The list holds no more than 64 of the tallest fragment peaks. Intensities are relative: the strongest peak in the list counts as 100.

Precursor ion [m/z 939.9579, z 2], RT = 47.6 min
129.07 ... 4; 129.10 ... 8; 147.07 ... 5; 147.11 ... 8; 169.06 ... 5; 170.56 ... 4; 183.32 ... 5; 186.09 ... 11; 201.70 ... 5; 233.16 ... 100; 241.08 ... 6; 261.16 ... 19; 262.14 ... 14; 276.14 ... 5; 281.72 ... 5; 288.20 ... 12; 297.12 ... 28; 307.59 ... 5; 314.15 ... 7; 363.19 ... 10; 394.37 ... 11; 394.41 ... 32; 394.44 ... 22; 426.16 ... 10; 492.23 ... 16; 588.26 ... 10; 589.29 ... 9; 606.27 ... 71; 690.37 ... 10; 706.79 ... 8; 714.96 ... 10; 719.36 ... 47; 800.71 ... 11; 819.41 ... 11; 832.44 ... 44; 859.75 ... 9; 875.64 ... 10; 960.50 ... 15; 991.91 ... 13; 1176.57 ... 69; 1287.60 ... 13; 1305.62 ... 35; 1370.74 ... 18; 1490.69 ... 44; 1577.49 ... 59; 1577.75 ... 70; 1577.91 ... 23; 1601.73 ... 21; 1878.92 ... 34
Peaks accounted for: 129.10 = y1-H2O, 147.11 = y1, 186.09 = QG internal, 233.16 = a2, 261.16 = b2, 262.14 = y2, 314.15 = QGQ internal, 363.19 = y3, 492.23 = y4, 588.26 = y5-H2O, 606.27 = y5, 719.36 = y6, 832.44 = y7, 960.50 = y8, 1176.57 = y10, 1287.60 = y11-H2O, 1305.62 = y11, 1490.69 = y13, 1601.73 = y14-NH3
Best hit: FIQGQESEQLLNETDK
ID confidence: confident, 99%
Mods: none | Elemental formula: C80H127N21O31 | Theoretical neutral mass: 1877.9007 Da | Matched intensity: 55% | Backbone bonds with an ion: 12 of 15 | Taxon: Schistosoma mansoni | Measured neutral mass: 1877.901 Da | Residues whose order the peaks leave open: F1-I2, G4-Q5, S7-E8

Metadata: Taxonomy: Schistosoma mansoni. Recorded for this sample: material: esophageal fragment of adult worm; time: adult, 45 days after mouse infection. Digestion protease: trypsin. Instrument | Q Exactive HF.